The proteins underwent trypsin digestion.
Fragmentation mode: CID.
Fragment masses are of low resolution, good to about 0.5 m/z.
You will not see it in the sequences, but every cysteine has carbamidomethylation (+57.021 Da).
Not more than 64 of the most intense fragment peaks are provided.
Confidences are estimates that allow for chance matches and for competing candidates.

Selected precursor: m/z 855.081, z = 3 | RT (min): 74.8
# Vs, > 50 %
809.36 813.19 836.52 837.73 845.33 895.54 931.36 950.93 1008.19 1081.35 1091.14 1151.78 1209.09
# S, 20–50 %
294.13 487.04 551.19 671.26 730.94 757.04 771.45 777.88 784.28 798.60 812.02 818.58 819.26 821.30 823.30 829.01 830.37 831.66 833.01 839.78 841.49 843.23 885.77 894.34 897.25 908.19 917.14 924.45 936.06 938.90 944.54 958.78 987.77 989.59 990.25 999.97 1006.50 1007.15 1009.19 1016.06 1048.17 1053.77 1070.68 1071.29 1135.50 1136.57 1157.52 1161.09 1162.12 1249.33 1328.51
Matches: {"RIEGGSSNVFSMFEQTQ[+0.9840]IQEFK": "tentative", "RIEGGSSNVFSMFEQTQIQ[+0.9840]EFK": "speculative"}
Same sequence; the site is what is uncertain.
Observed mass: 2562.221 Da
Interpreted peaks (first sequence):
y2	294.13
y4	551.19
y7	894.34
y15(2+)	938.90
b14(2+)	771.45
b16(2+)	885.77
b17(2+)	950.93
b18(2+)	1007.15
b19(2+)	1071.29
b20(2+)	1135.50
b21(2+)	1209.09
b8-NH3	784.28